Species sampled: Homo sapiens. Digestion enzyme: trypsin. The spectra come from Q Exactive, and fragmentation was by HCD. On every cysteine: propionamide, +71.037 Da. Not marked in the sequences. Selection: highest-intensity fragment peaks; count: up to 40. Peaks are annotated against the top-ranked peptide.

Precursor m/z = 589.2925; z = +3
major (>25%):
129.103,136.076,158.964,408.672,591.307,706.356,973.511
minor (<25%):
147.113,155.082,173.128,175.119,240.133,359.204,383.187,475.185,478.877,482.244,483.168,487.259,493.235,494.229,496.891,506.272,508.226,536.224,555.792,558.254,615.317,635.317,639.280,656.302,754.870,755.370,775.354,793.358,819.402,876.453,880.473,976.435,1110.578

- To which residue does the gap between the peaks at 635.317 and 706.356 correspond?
  Observed 71.039, residue mass 71.037, matched to alanine (A).

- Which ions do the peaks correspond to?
  - 175.119: y1
- 359.204: y3
- 506.272: y4
- 635.317: y5
- 706.356: y6
- 876.453: y8
- 973.511: y9
- 487.259: y9 2+
- 1110.578: y10
- 555.792: y10 2+
- 754.870: y14 2+
- 819.402: y15 2+
- 656.302: b6
- 793.358: b7
- 615.317: y11-H2O 2+
- 240.133: b2-H2O
- 639.280: b6-NH3
- 775.354: b7-H2O
- 155.082: internal-PG
- 755.370: y14 2+ isotope

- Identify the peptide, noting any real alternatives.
  KESSSHHPGIAEFPSR
Estimated confidence: 0.99

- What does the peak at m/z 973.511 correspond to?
  The m/z 973.511 peak is y9, meaning the last 9 residues (PGIAEFPSR), charge 1+.